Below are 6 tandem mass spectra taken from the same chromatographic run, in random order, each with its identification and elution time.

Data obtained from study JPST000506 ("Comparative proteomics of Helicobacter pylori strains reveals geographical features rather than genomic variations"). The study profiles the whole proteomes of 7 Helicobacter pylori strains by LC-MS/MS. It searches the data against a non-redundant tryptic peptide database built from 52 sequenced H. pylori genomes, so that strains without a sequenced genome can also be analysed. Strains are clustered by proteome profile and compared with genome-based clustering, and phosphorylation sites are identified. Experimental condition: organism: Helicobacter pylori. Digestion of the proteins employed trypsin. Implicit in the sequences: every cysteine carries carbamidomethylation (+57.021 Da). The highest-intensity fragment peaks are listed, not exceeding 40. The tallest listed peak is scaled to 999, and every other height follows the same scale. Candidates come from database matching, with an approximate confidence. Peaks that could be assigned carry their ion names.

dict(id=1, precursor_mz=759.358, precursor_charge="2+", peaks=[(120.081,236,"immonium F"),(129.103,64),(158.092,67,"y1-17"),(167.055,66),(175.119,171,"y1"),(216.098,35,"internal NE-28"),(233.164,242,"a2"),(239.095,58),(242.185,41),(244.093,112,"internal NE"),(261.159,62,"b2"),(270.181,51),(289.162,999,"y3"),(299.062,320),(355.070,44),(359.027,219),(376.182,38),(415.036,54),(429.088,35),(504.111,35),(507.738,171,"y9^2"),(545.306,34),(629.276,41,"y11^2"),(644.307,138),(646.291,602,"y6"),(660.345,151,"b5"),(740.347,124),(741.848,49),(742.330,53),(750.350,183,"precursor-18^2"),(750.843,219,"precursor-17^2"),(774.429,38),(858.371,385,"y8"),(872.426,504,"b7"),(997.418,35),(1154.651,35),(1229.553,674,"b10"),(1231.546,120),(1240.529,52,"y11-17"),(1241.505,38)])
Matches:
1. FINERPDNQDGGR [very strong]
RT (min): 112.0

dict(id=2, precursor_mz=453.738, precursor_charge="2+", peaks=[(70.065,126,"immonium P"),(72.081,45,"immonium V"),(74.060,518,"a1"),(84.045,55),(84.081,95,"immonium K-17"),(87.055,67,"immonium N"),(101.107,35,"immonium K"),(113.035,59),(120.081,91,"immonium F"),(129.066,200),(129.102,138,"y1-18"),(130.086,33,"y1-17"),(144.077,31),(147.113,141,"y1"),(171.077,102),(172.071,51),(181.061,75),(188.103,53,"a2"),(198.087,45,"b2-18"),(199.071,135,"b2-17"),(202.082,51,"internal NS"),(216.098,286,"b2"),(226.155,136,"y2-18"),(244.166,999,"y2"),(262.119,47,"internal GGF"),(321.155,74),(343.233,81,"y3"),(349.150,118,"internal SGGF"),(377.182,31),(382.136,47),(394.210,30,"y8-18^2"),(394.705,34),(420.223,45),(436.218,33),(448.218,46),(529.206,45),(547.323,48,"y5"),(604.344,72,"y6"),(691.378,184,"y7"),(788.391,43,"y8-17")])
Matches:
1. TNSGGFVPK [very strong]
RT (min): 116.5

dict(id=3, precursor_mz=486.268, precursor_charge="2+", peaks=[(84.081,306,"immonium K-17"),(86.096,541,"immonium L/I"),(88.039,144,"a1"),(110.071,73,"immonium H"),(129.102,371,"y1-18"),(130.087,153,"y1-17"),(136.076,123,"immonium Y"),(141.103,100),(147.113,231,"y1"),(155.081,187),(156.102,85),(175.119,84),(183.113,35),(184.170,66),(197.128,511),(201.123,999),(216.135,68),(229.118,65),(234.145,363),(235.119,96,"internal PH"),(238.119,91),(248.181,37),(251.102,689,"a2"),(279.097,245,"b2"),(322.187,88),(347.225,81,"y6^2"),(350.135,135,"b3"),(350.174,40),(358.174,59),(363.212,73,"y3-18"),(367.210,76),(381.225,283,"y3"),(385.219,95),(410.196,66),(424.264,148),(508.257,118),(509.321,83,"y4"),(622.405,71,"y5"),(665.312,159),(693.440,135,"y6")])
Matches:
1. DYAIKPHK [very strong]
RT (min): 84.9

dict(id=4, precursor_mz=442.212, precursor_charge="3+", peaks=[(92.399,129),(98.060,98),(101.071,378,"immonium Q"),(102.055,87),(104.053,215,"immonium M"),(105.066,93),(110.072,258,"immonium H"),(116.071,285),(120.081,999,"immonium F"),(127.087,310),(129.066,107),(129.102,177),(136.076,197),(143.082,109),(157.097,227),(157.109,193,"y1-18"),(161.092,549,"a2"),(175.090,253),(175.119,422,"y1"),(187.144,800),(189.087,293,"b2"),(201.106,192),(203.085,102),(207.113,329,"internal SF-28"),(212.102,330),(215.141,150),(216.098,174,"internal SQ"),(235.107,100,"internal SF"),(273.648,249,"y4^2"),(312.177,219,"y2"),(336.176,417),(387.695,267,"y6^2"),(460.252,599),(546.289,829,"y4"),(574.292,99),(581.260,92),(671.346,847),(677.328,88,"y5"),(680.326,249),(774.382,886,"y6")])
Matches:
1. TSFSQPMPHHR [very strong]
RT (min): 105.6

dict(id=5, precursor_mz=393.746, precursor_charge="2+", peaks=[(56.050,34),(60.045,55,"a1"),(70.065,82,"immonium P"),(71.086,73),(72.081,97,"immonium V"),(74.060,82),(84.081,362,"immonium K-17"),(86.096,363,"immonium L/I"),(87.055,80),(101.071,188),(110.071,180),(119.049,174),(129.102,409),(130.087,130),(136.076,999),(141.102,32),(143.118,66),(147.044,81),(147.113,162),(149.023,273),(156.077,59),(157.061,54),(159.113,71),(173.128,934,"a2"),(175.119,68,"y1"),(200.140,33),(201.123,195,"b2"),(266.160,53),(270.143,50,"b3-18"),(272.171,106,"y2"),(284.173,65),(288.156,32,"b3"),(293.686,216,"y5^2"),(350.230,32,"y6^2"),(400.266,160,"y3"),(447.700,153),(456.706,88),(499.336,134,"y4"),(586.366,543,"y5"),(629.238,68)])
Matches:
1. SLSVKPR [very strong]
RT (min): 77.0

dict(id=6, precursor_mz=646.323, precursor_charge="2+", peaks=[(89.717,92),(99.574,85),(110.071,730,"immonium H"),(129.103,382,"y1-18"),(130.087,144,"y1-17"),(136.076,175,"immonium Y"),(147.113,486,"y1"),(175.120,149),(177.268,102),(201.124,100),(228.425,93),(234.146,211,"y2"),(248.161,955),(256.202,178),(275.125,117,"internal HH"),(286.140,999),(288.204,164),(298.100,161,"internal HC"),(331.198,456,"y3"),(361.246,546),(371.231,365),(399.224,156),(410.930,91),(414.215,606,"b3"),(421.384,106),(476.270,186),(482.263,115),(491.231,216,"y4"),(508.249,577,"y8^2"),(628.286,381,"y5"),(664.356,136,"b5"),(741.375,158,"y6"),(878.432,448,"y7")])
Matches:
1. YIHHIHCPSK [very strong]
RT (min): 73.4